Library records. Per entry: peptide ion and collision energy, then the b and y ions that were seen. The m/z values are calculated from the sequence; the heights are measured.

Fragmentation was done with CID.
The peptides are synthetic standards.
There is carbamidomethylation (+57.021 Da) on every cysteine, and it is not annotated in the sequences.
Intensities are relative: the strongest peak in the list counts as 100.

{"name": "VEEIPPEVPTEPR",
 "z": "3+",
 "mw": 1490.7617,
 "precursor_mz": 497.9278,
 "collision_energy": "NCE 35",
 "ms2": {"201.111": [9, "y3(2+)"],"229.118": [25, "b2"],"251.635": [2, "y4(2+)"],"272.172": [11, "y2"],"300.161": [19, "y5(2+)"],"349.695": [7, "y6(2+)"],"358.161": [12, "b3"],"462.743": [3, "y8(2+)"],"471.245": [50, "b4"],"502.262": [100, "y4"],"511.269": [38, "y9(2+)"],"567.811": [3, "y10(2+)"],"568.298": [7, "b5"],"599.315": [29, "y5"],"632.333": [15, "y11(2+)"],"665.350": [3, "b6"],"698.383": [1, "y6"],"794.393": [52, "b7"],"893.461": [51, "b8"]}}

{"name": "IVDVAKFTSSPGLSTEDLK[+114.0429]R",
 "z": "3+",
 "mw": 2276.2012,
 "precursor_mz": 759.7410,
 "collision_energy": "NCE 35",
 "ms2": {"313.697": [3, "b6(2+)"],"328.187": [9, "b3"],"387.231": [3, "b7(2+)"],"417.257": [11, "y2"],"427.255": [5, "b4"],"437.755": [7, "b8(2+)"],"481.271": [8, "b9(2+)"],"498.292": [11, "b5"],"524.787": [5, "b10(2+)"],"530.341": [17, "y3"],"538.291": [6, "y8(2+)"],"566.801": [3, "y9(2+)"],"573.314": [5, "b11(2+)"],"601.824": [7, "b12(2+)"],"615.328": [100, "y10(2+)"],"626.387": [7, "b6"],"645.368": [38, "y4"],"658.366": [21, "b13(2+)"],"702.360": [12, "y12(2+)"],"773.456": [8, "b7"],"774.410": [31, "y5"],"816.928": [4, "b16(2+)"],"826.418": [13, "y14(2+)"],"874.503": [11, "b8"],"875.458": [46, "y6"],"890.465": [19, "y15(2+)"],"925.984": [9, "y16(2+)"],"930.983": [3, "b18(2+)"],"961.535": [9, "b9"],"962.490": [61, "y7"],"975.518": [9, "y17(2+)"],"1033.032": [38, "y18(2+)"],"1048.567": [34, "b10"],"1052.052": [5, "b19(2+)"],"1075.574": [12, "y8"],"1082.566": [9, "y19(2+)"],"1132.596": [8, "y9"],"1145.620": [1, "b11"],"1202.642": [11, "b12"],"1229.648": [7, "y10"],"1315.726": [6, "b13"],"1316.680": [6, "y11"],"1402.758": [1, "b14"],"1403.713": [2, "y12"]}}

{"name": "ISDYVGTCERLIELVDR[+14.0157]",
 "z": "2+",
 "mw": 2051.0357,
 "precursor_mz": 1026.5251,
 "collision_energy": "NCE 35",
 "ms2": {"514.317": [2, "y8(2+)"],"516.314": [7, "y4"],"578.282": [2, "b5"],"645.357": [3, "y5"],"709.377": [2, "y11(2+)"],"737.888": [2, "y12(2+)"],"758.441": [3, "y6"],"768.872": [1, "b13(2+)"],"787.422": [2, "y13(2+)"],"868.954": [100, "y14(2+)"],"871.525": [5, "y7"],"896.382": [1, "b8"],"926.467": [6, "y15(2+)"],"969.983": [4, "y16(2+)"],"1181.526": [4, "b10"],"1294.610": [3, "b11"],"1407.694": [3, "b12"],"1474.768": [2, "y12"],"1536.736": [11, "b13"],"1649.820": [2, "b14"],"1748.889": [2, "b15"],"1863.916": [27, "b16"]}}

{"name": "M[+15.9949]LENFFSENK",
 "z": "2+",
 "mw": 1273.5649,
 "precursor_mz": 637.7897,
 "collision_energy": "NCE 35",
 "ms2": {"261.127": [41, "b2"],"390.169": [37, "b3"],"477.230": [69, "y4"],"504.212": [17, "b4"],"507.730": [11, "y8(2+)"],"564.272": [7, "y9(2+)"],"624.299": [57, "y5"],"651.281": [22, "b5"],"771.367": [28, "y6"],"798.349": [35, "b6"],"885.381": [83, "b7"],"1014.424": [100, "b8"],"1127.537": [15, "y9"],"1128.467": [19, "b9"]}}

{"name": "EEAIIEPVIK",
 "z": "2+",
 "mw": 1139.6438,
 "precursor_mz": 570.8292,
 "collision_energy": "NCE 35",
 "ms2": {"259.092": [4, "b2"],"260.197": [1, "y2"],"330.130": [6, "b3"],"406.268": [4, "y7(2+)"],"441.787": [4, "y8(2+)"],"443.214": [10, "b4"],"456.318": [15, "y4"],"506.308": [2, "y9(2+)"],"556.298": [9, "b5"],"585.361": [60, "y5"],"685.340": [2, "b6"],"698.445": [100, "y6"],"811.529": [9, "y7"],"882.566": [10, "y8"],"994.546": [2, "b9"]}}

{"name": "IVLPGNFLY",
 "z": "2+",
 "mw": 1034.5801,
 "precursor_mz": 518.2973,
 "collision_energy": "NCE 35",
 "ms2": {"182.081": [27, "y1"],"213.160": [30, "b2"],"295.165": [8, "y2"],"326.244": [43, "b3"],"423.297": [3, "b4"],"442.234": [14, "y3"],"480.318": [2, "b5"],"594.361": [16, "b6"],"613.298": [2, "y5"],"710.351": [100, "y6"],"741.429": [21, "b7"],"823.435": [5, "y7"],"854.513": [64, "b8"]}}

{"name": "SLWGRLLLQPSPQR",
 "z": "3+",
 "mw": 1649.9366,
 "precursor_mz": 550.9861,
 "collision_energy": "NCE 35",
 "ms2": {"201.123": [7, "b2"],"292.661": [14, "y5(2+)"],"356.690": [5, "y6(2+)"],"387.203": [2, "b3"],"400.230": [9, "y3"],"413.750": [6, "b7(2+)"],"470.292": [15, "b8(2+)"],"487.262": [4, "y4"],"526.317": [19, "y9(2+)"],"534.322": [53, "b9(2+)"],"582.848": [2, "b10(2+)"],"584.315": [53, "y5"],"626.364": [2, "b11(2+)"],"632.878": [18, "y11(2+)"],"712.374": [7, "y6"],"713.409": [4, "b6"],"725.917": [100, "y12(2+)"],"738.920": [1, "b13(2+)"],"825.458": [4, "y7"],"826.493": [7, "b7"],"939.577": [5, "b8"],"1067.636": [7, "b9"]}}

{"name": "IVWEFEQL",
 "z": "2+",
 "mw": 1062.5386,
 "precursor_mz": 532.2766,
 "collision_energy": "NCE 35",
 "ms2": {"213.160": [34, "b2"],"260.160": [28, "y2"],"389.203": [28, "y3"],"399.239": [16, "b3"],"528.282": [3, "b4"],"665.314": [11, "y5"],"675.350": [44, "b5"],"804.393": [46, "b6"],"851.393": [25, "y6"],"932.451": [100, "b7"],"950.462": [3, "y7"]}}

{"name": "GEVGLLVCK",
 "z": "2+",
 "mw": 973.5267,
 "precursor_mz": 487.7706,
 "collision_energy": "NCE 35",
 "ms2": {"147.113": [3, "y1"],"187.071": [24, "b2"],"286.140": [23, "b3"],"307.143": [21, "y2"],"343.161": [6, "b4"],"394.739": [62, "y7(2+)"],"406.212": [40, "y3"],"456.245": [31, "b5"],"519.296": [58, "y4"],"569.329": [29, "b6"],"632.380": [16, "y5"],"668.398": [18, "b7"],"689.401": [100, "y6"],"788.470": [49, "y7"],"828.428": [20, "b8"]}}

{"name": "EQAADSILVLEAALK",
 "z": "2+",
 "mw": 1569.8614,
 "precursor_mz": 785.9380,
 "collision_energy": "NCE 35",
 "ms2": {"258.108": [7, "b2"],"260.197": [3, "y2"],"329.146": [2, "b3"],"331.234": [6, "y3"],"400.183": [2, "b4"],"402.271": [14, "y4"],"515.210": [3, "b5"],"531.314": [36, "y5"],"602.242": [2, "b6"],"644.398": [68, "y6"],"657.387": [2, "y13(2+)"],"715.326": [11, "b7"],"721.417": [1, "y14(2+)"],"743.466": [52, "y7"],"828.410": [7, "b8"],"856.550": [100, "y8"],"927.478": [9, "b9"],"969.634": [24, "y9"],"1040.562": [7, "b10"],"1056.666": [37, "y10"],"1169.605": [4, "b11"],"1171.693": [34, "y11"],"1240.642": [2, "b12"],"1242.730": [14, "y12"],"1311.679": [3, "b13"],"1313.767": [21, "y13"],"1424.763": [2, "b14"]}}

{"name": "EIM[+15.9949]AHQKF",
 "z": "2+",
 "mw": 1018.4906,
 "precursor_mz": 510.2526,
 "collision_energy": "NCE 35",
 "ms2": {"166.086": [9, "y1"],"243.134": [19, "b2"],"280.153": [4, "y4(2+)"],"294.181": [14, "y2"],"315.672": [2, "y5(2+)"],"389.189": [44, "y6(2+)"],"390.169": [12, "b3"],"422.240": [44, "y3"],"427.713": [100, "b7(2+)"],"445.731": [5, "y7(2+)"],"461.206": [19, "b4"],"559.299": [16, "y4"],"598.265": [33, "b5"],"630.336": [35, "y5"],"726.324": [9, "b6"],"777.371": [32, "y6"],"854.419": [7, "b7"],"890.455": [4, "y7"]}}

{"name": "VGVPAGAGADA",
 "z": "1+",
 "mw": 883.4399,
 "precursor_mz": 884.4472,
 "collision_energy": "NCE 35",
 "ms2": {"424.255": [2, "b5"],"461.199": [5, "y6"],"481.277": [2, "b6"],"552.314": [8, "b7"],"609.336": [3, "b8"],"629.289": [100, "y8"],"680.373": [15, "b9"],"728.357": [6, "y9"],"795.400": [21, "b10"]}}

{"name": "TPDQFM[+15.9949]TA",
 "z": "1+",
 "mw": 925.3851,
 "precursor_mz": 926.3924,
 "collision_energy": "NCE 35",
 "ms2": {"314.135": [4, "b3"],"338.138": [3, "y3"],"442.193": [29, "b4"],"485.206": [8, "y4"],"589.262": [62, "b5"],"613.265": [17, "y5"],"728.292": [6, "y6"],"736.297": [53, "b6"],"825.345": [19, "y7"],"837.345": [100, "b7"]}}